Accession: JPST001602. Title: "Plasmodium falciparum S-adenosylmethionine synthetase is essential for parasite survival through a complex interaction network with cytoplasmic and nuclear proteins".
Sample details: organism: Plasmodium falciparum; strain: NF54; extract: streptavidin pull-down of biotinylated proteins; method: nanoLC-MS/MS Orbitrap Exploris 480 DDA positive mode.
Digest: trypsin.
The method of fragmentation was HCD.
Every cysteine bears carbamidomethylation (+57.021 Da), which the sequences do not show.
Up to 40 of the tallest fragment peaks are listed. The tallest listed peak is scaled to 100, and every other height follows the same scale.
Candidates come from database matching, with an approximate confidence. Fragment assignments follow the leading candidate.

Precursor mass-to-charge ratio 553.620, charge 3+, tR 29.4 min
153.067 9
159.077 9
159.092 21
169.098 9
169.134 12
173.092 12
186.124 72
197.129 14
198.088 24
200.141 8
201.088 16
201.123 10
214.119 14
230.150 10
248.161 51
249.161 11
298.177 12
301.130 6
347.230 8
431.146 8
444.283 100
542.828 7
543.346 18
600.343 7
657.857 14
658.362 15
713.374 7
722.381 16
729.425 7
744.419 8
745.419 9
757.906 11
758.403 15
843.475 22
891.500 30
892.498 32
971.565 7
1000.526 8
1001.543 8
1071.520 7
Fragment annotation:
internal SA	159.077
imm W	159.092
internal VP-CO	169.134
internal AE-CO	173.092
internal VP	197.129
b3-H2O	198.088
internal AE	201.088
internal VT	201.123
y2-H2O	230.150
y2	248.161
internal PVT	298.177
internal NW	301.130
y3	347.230
y4	444.283
y9²⁺	542.828
y5	543.346
y10²⁺	600.343
y11²⁺	657.857
y11²⁺+i	658.362
y12-H2O²⁺	713.374
y12²⁺	722.381
y6	729.425
y13²⁺	757.906
y13²⁺+i	758.403
y7	843.475
y8	971.565
Assignment: GSAEDDLKNWVPVTK - high, 99%
Modifications: none | Share of listed intensity explained: 66% | Bonds covered: 12 of 14 | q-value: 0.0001